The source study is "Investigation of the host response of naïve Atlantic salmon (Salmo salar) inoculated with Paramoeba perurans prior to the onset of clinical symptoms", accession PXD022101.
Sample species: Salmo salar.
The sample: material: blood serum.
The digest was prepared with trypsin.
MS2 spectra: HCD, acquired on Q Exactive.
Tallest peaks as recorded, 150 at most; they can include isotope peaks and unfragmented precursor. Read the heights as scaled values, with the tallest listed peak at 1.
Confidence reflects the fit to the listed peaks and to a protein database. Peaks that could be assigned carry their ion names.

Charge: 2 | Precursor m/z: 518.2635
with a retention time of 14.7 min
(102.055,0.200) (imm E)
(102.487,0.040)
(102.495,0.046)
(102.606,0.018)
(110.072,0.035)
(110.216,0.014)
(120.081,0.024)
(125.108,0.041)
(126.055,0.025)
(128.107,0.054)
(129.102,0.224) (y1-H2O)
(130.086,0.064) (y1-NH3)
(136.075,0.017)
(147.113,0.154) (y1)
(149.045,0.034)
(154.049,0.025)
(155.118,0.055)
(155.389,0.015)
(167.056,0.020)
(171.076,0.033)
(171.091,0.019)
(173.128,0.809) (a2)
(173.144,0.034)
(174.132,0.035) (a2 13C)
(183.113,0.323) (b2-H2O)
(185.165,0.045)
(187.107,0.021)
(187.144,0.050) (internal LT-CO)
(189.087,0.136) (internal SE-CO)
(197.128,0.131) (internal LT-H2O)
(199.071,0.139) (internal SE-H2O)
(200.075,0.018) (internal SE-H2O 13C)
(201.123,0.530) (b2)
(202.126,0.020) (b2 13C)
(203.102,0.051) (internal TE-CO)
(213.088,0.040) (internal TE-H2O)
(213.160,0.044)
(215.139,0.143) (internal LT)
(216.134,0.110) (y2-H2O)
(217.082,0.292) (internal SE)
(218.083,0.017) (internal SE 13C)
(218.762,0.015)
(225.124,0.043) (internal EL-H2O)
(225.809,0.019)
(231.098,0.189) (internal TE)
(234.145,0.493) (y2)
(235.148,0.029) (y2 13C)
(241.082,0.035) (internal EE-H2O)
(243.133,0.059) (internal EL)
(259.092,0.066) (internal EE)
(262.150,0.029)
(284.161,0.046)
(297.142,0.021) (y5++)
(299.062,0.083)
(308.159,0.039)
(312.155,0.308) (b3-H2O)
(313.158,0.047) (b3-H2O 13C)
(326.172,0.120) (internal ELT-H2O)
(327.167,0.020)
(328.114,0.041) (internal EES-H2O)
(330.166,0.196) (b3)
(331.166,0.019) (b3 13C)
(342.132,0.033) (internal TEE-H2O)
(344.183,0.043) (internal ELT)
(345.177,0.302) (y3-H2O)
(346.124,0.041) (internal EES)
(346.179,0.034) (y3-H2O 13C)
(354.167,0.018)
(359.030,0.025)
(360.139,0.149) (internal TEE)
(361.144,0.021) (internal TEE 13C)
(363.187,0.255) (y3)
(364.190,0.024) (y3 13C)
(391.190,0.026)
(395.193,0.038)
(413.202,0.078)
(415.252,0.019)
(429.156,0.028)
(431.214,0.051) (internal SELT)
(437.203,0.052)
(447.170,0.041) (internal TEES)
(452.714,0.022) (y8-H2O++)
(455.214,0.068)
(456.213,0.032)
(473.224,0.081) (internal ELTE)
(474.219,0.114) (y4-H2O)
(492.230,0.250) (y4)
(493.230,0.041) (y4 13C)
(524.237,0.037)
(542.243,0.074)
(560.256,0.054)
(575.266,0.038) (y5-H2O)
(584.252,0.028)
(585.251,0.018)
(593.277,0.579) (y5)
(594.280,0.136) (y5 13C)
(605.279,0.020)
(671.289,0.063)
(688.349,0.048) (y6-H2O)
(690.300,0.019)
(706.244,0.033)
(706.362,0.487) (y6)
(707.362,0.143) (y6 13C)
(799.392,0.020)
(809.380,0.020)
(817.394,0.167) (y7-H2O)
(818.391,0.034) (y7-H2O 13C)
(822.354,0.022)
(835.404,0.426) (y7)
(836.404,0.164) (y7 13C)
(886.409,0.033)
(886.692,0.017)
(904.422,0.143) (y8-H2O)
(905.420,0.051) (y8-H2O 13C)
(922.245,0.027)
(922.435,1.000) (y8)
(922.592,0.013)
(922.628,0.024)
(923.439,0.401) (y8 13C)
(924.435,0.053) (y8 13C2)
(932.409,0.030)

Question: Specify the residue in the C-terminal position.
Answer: Residue: lysine (K).

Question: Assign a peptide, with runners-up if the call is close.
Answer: ISELTEESK
Conf.: almost certain

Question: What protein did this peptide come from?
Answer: Leucine-rich repeat-containing protein DDB_G0290503 isoform X1 (LOC106569441, A0ABM3CUI0), residues 290 to 298.

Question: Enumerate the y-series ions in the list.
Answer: y1, y2, y3, y4, y5, y6, y7 and y8.

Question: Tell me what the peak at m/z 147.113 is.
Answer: You are looking at y1 at m/z 147.113, which corresponds to the last residue (K), charge 1+.

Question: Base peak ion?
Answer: The peak at m/z 922.435 is assigned to y8, which represents the last 8 residues (SELTEESK), charge 1+.